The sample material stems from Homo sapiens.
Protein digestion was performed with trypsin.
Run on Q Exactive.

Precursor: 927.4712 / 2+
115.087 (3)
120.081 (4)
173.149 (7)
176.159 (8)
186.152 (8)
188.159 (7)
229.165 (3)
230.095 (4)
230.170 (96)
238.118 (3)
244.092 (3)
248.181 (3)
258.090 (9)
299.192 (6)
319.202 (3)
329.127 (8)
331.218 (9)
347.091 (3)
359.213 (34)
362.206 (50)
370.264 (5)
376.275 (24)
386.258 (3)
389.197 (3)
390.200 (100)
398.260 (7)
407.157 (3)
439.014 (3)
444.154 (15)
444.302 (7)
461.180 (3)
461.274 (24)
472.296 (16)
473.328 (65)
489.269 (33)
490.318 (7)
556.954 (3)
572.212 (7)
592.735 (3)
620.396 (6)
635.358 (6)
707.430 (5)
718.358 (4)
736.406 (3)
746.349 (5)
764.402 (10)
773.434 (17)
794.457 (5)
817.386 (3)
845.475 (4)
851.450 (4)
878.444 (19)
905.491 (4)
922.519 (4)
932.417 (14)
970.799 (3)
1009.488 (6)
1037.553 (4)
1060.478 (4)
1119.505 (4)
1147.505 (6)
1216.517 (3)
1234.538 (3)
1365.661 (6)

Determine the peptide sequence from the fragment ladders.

The precursor ion (m/z 927.4712, charge 2+) has a neutral mass of 1852.928 Da.

y series, read from the C-terminus, starting from water plus a proton (19.018):
y1 376.275: +357.257 = K(+229.16)
y2 473.328: +97.053 = P
y3 620.396: +147.068 = F
y4 707.430: +87.034 = S
y5 794.457: +87.027 = S
y6 922.519: +128.062 = Q
y7 1037.553: +115.034 = D
y? 1365.661: +328.108 = a gap of unknown composition
What is left from the last y ion to MH+: 488.27 = a gap that could be C(+57.02) + V, or M + Q, after taking off the terminal +229.16

b ions, from the N-terminus, starting at a proton (1.007):
b1 390.200: +389.193 = C(+57.02) with the terminal +229.16
b2 489.269: +99.069 = V
b4 746.349: +257.080 = a gap that could be C(+57.02) + P
b5 817.386: +71.037 = A
b6 932.417: +115.031 = D
b7 1060.478: +128.061 = Q
b8 1147.505: +87.027 = S
b9 1234.538: +87.033 = S
The whole peptide (MH+ - H2O) lies 601.39 above the last b ion, matching a gap of unknown composition

Sequence with mass gaps: [TMT6plex]-C[Carbamidomethyl]V[257.080 Da]ADQSSFPK[TMT6plex].

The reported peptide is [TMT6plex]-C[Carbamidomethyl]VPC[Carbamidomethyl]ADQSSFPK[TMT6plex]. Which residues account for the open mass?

The gap of 257.080 is PC[Carbamidomethyl], calculated 257.083.
Its calculated mass is 1852.922 Da, and the precursor gives 1852.928.

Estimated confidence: 99%
Marked peaks:
y1+ +K[TMT6plex]: 376.275
y2+ +P: 473.328
y3+ +F: 620.396
y4+ +S: 707.430
y5+ +S: 794.457
y6+ +Q: 922.519
y7+ +D: 1037.553
y10+ +PC[Carbamidomethyl]A: 1365.661
b1+ +[TMT6plex]-C[Carbamidomethyl]: 390.200
b2+ +V: 489.269
b4+ +PC[Carbamidomethyl]: 746.349
b5+ +A: 817.386
b6+ +D: 932.417
b7+ +Q: 1060.478
b8+ +S: 1147.505
b9+ +S: 1234.538
y6-NH3+: 905.491
b9-H2O+: 1216.517
a1+: 362.206
a2+: 461.274
a4+: 718.358
a8+: 1119.505
int. PC[Carbamidomethyl]-CO: 230.095
int. DQ: 244.092
int. PC[Carbamidomethyl]: 258.090
int. PC[Carbamidomethyl]A: 329.127
int. PC[Carbamidomethyl]AD: 444.154
int. PC[Carbamidomethyl]ADQ: 572.212
F immonium: 120.081
cleaved tag: 230.170